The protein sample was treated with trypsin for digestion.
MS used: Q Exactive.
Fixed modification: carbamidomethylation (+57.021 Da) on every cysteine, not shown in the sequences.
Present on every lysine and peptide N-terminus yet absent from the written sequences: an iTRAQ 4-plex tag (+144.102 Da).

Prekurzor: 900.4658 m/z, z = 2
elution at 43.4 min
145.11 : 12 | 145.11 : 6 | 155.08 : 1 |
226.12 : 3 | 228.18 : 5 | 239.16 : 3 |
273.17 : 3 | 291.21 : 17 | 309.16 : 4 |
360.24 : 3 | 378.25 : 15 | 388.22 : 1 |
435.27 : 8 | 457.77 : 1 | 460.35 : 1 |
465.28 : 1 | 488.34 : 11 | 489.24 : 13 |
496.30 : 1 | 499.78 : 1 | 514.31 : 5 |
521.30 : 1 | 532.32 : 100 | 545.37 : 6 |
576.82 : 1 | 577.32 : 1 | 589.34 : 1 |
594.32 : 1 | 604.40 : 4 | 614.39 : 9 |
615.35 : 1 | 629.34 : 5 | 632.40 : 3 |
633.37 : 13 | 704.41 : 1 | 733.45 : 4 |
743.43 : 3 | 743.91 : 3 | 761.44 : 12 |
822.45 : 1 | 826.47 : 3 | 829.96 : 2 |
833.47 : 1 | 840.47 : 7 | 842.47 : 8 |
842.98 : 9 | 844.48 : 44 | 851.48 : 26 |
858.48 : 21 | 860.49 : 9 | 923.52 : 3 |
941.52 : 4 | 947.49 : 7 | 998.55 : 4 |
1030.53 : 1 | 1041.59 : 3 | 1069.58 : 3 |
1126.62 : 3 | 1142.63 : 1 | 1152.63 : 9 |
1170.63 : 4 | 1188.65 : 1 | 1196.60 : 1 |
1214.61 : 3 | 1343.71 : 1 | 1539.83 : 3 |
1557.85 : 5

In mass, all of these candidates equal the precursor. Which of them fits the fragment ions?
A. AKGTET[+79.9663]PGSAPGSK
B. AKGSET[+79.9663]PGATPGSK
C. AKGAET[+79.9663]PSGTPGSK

(B)
Looking at matched b and y ions, we get 7 for A, 11 for B and 7 for C.

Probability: 0.98
Peak annotations: {"whole tag": 145.11, "internal PG": 155.08, "internal PGA": 226.12, "y1": 291.21, "y2-H2O": 360.24, "y2": 378.25, "y3": 435.27, "a2": 460.35, "b2": 488.34, "b8-H3PO4^2": 499.78, "y4-H2O": 514.31, "y4": 532.32, "b3": 545.37, "a4": 604.40, "b4-H2O": 614.39, "y5-H2O": 615.35, "b4": 632.40, "y5": 633.37, "y6": 704.41, "a5": 733.45, "b5-H2O": 743.43, "y13-H3PO4^2": 743.91, "b5": 761.44, "y8-H2O": 840.47, "b6-H3PO4": 844.48, "parent-H3PO4^2": 851.48, "y8": 858.48, "b8-H3PO4": 998.55, "b9-H3PO4": 1069.58, "b10-H3PO4": 1170.63, "y12-H3PO4": 1214.61}